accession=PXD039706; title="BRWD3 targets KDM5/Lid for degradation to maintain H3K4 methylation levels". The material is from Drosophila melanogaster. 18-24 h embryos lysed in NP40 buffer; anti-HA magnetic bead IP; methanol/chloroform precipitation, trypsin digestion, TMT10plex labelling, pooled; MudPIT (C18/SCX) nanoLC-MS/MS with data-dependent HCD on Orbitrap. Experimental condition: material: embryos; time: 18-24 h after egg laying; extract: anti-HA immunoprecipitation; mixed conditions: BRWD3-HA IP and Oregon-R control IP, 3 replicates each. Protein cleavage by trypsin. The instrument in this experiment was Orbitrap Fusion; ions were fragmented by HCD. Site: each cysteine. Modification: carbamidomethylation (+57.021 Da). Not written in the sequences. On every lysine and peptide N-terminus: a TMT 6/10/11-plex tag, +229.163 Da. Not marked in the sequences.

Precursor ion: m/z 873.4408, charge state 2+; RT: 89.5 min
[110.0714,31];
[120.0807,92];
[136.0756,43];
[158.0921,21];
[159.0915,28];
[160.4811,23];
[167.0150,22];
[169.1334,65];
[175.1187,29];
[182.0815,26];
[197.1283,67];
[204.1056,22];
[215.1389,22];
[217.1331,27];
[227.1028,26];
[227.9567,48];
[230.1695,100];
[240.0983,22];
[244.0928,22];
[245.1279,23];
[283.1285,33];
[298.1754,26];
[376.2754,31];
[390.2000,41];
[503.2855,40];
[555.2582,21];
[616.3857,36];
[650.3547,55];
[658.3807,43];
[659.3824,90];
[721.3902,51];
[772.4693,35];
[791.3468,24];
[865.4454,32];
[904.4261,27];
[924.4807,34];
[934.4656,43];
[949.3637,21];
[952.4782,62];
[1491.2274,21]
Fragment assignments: {"y1 +Y": 182.0815, "y2 +T": 283.1285, "b1 +C": 390.2000, "b2 +I": 503.2855, "b3 +F": 650.3547, "b4 +A": 721.3902, "b6 +SG": 865.4454, "b7 +S": 952.4782, "b7-H2O": 934.4656, "a7": 924.4807, "int. PVT": 298.1754, "F immonium": 120.0807, "Y immonium": 136.0756, "intact tag": 230.1695}
Peptide call: CIFASGSPFAPVTY, probability 0.99
Explained intensity: 44%
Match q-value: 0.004
Measured neutral mass: 1744.867 Da
Termini: one end was not made by the enzyme